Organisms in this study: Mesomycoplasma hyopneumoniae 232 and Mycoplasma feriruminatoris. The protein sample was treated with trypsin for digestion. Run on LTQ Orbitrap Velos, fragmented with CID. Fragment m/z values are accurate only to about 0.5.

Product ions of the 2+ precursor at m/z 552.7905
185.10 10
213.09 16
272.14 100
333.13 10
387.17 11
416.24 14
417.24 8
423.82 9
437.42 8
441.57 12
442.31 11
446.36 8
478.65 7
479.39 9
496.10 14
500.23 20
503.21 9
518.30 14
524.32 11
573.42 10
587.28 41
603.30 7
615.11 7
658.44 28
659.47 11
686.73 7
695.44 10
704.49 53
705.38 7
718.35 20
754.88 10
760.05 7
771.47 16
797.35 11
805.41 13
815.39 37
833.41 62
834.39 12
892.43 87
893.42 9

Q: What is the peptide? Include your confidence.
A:
1) VLSSMSLDPR	0.99

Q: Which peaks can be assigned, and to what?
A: y4 500.23, y5 587.28, y7 805.41, y8 892.43, y9++ 503.21, b2 213.09, b5 518.30, b8 833.41, b8-H2O 815.39, a2 185.10, y2 or a3 272.14, y3 or b4 387.17, y6 or b7 718.35, b8 13C 834.39, y8 13C 893.42

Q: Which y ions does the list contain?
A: y4, y5, y7, y8 and y9.

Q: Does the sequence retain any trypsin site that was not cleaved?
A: None.

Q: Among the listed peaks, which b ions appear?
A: b2, b5 and b8.

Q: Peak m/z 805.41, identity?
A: The ion observed at m/z 805.41 is y7. It represents the last 7 residues (SMSLDPR), charge 1+.